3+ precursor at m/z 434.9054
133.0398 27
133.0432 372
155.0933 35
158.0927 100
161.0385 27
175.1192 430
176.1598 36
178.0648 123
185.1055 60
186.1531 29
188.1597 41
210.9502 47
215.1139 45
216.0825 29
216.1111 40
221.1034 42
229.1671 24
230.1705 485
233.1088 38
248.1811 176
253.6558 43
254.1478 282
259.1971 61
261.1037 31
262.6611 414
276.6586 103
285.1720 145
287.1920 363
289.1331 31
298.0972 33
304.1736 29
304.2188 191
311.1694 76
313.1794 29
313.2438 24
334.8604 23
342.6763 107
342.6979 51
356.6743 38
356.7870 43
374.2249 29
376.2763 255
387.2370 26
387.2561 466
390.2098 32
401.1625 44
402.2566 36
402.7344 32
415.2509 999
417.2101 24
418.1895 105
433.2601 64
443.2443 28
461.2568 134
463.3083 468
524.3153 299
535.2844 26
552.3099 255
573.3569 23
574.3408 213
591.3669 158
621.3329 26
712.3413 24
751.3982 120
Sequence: [TMT6plex]-GQHC[Carbamidomethyl]QSK[TMT6plex]
How sure: 99%
Other possibilities: n/a
PTMs: a TMT 6/10/11-plex tag on the N-terminus, carbamidomethylation on C4 and a TMT 6/10/11-plex tag on K7; Molecular formula: C48[13C]8H93N15[15N]2O16S; Explained intensity: 58%; Backbone bonds with an ion: 6 of 6; Taxon: Mus musculus; Order not shown by the fragments: none
Peak identities: 133.0432: immonium C(cam); 230.1705: tag ion; 259.1971: a1; 276.6586: b3^2; 287.1920: b1; 298.0972: internal HC[Carbamidomethyl]; 356.6743: b4^2; 376.2763: y1; 387.2561: a2; 415.2509: b2; 463.3083: y2; 524.3153: a3; 535.2844: b3-NH3; 552.3099: b3; 573.3569: y3-H2O; 574.3408: y3-NH3; 591.3669: y3; 712.3413: b4; 751.3982: y4

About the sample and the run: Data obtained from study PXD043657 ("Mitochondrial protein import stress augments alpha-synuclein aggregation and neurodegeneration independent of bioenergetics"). Organism(s): Mus musculus. Sample conditions: material: spinal cord, Triton X-100 insoluble fraction; extract: 0.5% Triton X-100 insoluble fraction. Digestion was done with trypsin. Acquisition was done on Orbitrap Fusion Lumos.